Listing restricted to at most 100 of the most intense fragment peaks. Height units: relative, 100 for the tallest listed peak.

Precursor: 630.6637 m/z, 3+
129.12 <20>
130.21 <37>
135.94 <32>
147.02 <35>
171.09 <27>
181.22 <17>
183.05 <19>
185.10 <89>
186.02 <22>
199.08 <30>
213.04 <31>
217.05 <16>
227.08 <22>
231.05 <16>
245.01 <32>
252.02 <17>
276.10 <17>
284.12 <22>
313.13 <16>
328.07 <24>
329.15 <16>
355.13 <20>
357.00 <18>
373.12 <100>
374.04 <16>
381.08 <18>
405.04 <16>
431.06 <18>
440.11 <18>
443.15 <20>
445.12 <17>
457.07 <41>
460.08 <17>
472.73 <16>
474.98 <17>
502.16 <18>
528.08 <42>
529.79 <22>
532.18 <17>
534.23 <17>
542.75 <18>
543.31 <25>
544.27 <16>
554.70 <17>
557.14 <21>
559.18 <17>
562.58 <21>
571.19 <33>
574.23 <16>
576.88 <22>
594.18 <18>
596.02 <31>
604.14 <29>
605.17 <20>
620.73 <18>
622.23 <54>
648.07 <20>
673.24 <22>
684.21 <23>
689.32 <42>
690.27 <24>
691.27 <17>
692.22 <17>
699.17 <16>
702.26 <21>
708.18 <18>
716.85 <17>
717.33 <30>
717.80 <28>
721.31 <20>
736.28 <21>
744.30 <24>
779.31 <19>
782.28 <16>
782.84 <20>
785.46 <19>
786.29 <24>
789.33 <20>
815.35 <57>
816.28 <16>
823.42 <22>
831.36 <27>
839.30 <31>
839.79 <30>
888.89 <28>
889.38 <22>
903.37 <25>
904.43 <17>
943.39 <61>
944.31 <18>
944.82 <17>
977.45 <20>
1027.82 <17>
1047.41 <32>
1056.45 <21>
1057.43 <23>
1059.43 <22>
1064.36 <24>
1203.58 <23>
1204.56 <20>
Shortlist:
1. IVDETEFIKAEIEPEK, 99%
Elemental formula: C85H136N18O30; Calculated monoisotopic mass: 1888.9670 Da; Error: +1.2 ppm; Share of listed intensity explained: 31%; Backbone bonds with an ion: 13 of 15; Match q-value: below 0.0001; Source protein: Flavin-dependent dehydrogenase (Tery_1762, Q114Q2); Observed mass: 1888.969 Da; Residues whose order the peaks leave open: T5-E6, E11-I12
Assignments:
147.02 y1
185.10 a2
213.04 b2
276.10 y2
328.07 b3
355.13 y3-18
373.12 y3
374.04 y3+i
457.07 b4
502.16 y4
574.23 b10(2+)
717.33 y12(2+)
744.30 y6
782.28 y13(2+)
815.35 y7
839.30 y14(2+)
888.89 y15(2+)
943.39 y8
944.31 y8+i
1056.45 y9
1057.43 b9-18
1203.58 y10
1204.56 y10+i

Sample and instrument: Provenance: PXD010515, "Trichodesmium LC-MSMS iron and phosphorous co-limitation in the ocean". Organism: Trichodesmium erythraeum IMS101. Proteins extracted, embedded in polyacrylamide tube gel, reduced, alkylated, trypsin digested, peptides extracted; label-free LC-MS/MS on Orbitrap Fusion. Experimental condition: strain: IMS101. The peptides result from digestion with trypsin. Instrument used: Orbitrap Fusion. MS2 resolution: low (0.5 m/z tolerance).